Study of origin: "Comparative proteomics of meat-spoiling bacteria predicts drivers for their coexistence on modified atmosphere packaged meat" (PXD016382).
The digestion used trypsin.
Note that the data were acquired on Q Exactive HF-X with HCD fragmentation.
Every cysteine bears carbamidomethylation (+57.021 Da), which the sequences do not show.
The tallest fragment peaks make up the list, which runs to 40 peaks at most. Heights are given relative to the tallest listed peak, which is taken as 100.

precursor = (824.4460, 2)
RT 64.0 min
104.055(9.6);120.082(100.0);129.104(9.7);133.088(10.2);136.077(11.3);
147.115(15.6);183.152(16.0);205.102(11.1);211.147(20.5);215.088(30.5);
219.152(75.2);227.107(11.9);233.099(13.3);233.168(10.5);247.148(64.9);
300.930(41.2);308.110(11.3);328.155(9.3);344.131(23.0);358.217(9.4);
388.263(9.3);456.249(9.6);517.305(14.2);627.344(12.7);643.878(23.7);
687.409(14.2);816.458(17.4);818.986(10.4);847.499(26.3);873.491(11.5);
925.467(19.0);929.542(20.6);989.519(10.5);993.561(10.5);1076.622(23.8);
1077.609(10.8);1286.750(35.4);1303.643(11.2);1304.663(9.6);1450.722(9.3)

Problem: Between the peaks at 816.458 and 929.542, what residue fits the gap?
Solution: Taking the difference yields 113.084, in agreement with leucine or isoleucine (L/I), residue mass 113.084.

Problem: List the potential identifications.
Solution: MTEPLFLEAVLQEK, probability 0.99

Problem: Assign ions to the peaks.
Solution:
147.115 → y1
517.305 → y4
687.409 → y6
816.458 → y7
929.542 → y8
1076.622 → y9
1286.750 → y11
643.878 → y11++
233.099 → b2
129.104 → y1-H2O
215.088 → b2-H2O
344.131 → b3-H2O
205.102 → a2
183.152 → internal PL-CO
211.147 → internal PL
227.107 → internal EP
328.155 → internal TEP
358.217 → internal PLF
104.055 → M immonium
120.082 → F immonium

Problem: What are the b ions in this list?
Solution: b2.

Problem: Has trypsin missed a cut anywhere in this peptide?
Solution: Count: 0.